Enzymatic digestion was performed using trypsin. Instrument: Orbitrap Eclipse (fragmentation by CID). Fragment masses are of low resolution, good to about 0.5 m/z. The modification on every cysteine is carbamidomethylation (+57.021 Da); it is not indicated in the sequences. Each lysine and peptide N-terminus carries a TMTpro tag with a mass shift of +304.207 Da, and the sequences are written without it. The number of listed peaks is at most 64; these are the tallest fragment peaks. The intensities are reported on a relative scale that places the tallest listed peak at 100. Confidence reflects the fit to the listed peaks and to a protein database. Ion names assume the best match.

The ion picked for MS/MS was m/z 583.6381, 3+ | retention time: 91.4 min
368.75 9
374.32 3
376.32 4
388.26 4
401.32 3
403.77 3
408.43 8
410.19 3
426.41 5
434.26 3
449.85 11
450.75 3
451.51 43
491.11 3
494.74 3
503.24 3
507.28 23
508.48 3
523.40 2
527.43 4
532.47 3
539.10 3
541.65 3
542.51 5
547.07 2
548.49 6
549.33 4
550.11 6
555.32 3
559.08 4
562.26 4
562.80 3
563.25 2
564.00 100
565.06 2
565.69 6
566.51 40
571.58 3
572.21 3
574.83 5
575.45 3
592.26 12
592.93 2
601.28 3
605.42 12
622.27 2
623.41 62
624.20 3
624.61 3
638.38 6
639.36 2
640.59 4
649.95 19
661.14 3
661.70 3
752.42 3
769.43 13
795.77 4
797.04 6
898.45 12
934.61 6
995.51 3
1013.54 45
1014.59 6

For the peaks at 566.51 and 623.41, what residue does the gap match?
Spacing 56.90 -> glycine (G), residue mass 57.02.

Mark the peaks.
{"y4++": 368.75, "b1": 376.32, "b5++": 449.85, "y1": 451.51, "b6++": 507.28, "b2": 523.40, "b7++": 564.00, "y2": 566.51, "b8++": 592.26, "y3": 623.41, "b3": 638.38, "b3 isotope": 639.36, "b9++": 649.95, "b4": 769.43, "b5": 898.45, "b6-H2O": 995.51, "b6": 1013.54, "b6 isotope": 1014.59}

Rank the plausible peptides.
AFDMEDLGDK
Reliability: 99%

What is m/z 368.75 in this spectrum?
m/z 368.75 = y4++; the last 4 residues (LGDK), charge 2+.

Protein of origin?
CDGSH iron-sulfur domain-containing protein 1 (Cisd1, Q91WS0), residues 59 to 68.

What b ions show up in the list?
b1, b2, b3, b4, b5, b6, b7, b8 and b9.